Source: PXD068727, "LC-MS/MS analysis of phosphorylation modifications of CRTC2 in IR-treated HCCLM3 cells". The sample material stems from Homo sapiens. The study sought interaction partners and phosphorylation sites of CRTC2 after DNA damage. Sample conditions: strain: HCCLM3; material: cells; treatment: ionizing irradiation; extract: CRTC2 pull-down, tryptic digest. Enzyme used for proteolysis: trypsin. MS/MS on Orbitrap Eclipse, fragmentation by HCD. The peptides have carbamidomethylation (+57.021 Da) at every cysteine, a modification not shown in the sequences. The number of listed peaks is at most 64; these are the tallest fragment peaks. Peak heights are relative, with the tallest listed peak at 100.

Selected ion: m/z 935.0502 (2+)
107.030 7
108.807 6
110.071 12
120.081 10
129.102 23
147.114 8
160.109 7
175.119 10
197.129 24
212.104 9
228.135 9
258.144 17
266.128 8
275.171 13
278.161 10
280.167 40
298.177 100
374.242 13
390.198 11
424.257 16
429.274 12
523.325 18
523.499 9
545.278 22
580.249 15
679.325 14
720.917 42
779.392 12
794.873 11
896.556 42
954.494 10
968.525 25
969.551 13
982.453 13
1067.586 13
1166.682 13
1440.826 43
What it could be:
1. ITTIPMTSKPNVIVVQK - highly likely
Mods: none; Elemental formula: C84H149N21O24S; Intensity explained: 60%; Neutral mass: 1868.086 Da
Annotation: 147.114 [y1] | 275.171 [y2] | 374.242 [y3] | 896.556 [y8] | 1440.826 [y13] | 720.917 [y13²⁺] | 429.274 [b4] | 129.102 [y1-H2O] | 258.144 [y2-NH3] | 197.129 [b2-H2O] | 298.177 [b3-H2O] | 212.104 [internal PN] | 228.135 [internal VQ] | 424.257 [internal PNVI] | 523.325 [internal PNVIV] | 545.278 [internal PMTSK]